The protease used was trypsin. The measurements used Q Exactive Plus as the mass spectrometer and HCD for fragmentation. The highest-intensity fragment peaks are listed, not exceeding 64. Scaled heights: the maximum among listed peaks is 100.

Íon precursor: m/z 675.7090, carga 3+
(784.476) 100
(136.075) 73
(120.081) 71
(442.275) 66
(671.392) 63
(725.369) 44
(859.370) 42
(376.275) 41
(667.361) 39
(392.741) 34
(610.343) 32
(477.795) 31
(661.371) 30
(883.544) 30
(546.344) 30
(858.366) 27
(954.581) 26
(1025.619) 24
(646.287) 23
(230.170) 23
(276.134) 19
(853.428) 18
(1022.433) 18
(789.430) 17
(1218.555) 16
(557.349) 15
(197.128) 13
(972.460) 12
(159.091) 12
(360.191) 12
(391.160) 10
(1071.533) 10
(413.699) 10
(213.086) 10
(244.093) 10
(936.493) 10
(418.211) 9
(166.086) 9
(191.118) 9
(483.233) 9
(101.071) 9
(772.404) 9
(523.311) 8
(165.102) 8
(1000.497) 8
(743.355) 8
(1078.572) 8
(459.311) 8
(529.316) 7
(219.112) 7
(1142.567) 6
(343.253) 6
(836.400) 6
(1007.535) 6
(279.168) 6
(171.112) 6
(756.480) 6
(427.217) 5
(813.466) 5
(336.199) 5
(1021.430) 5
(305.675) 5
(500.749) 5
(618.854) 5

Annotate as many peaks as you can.
y1 +K(+229.16) 376.275; y2 +M(+15.99) 523.311; y3 +S 610.343; y3++ 305.675; y4 +D 725.369; y5 +Q 853.428; y5++ 427.217; y6 +F 1000.497; y6++ 500.749; y7 +A 1071.533; y8 +A 1142.567; b1 +(+229.16)-L 343.253; b3 +VD 557.349; b4 +N 671.392; b5 +L 784.476; b6 +V 883.544; b7 +A 954.581; b8 +A 1025.619; y2-CH4SO 459.311; y3-CH4SO 546.344; y4-CH4SO 661.371; y5-CH4SO 789.430; y5-NH3 836.400; y5-H2O++ 418.211; y6-CH4SO 936.493; y7-CH4SO 1007.535; y8-CH4SO 1078.572; a5 756.480; VA internal 171.112; AF-CO internal 191.118; AF internal 219.112; QD internal 244.093; FQ internal 276.134; FQD internal 391.160; imm(Q) 101.071; imm(F) 120.081; whole tag 230.170

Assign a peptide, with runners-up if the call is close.
1. (+229.16)-LVDNLVAAFQDSM(+15.99)K(+229.16) [very high]

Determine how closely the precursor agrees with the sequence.
Since the calculated m/z is 675.7079, the error works out to +1.7 ppm.

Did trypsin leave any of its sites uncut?
No site was missed.